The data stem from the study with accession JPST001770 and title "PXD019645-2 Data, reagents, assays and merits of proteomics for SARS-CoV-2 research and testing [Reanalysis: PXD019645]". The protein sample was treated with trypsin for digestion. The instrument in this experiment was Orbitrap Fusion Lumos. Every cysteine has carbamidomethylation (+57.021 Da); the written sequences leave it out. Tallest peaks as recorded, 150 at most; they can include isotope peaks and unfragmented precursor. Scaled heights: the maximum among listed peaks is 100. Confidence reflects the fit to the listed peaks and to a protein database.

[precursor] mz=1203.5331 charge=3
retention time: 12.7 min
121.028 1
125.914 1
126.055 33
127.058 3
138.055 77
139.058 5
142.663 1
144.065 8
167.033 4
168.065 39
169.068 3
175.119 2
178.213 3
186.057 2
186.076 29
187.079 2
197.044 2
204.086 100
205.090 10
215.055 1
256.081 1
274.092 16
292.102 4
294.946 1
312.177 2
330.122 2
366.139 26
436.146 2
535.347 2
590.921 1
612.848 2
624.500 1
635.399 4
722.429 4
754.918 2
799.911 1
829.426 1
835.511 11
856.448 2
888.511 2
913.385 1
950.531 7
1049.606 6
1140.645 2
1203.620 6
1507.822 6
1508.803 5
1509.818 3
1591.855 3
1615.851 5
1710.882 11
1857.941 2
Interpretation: NGSSIVDLSPLIHR, glycosylated (about 2101 Da of glycan, composition uncertain) (0.90)
Neutral mass: 3607.577 Da
Peaks accounted for: y1 175.12, y2 312.18, y5 635.40, y6 722.43, y7 835.51, y8 950.53, y9 1049.61, ox HexNAc fragment 138.06, ox HexNAc fragment 144.07, ox HexNAc-2H2O 168.07, ox HexNAc-H2O 186.08, ox HexNAc 204.09, ox NeuAc-H2O 274.09, ox NeuAc 292.10, ox HexHexNAc 366.14, Y0 1507.82, Y1 1710.88, ox HexNAc fragment 13C 139.06, ox HexNAc-2H2O 13C 169.07, ox HexNAc-H2O 13C 187.08, ox HexNAc 13C 205.09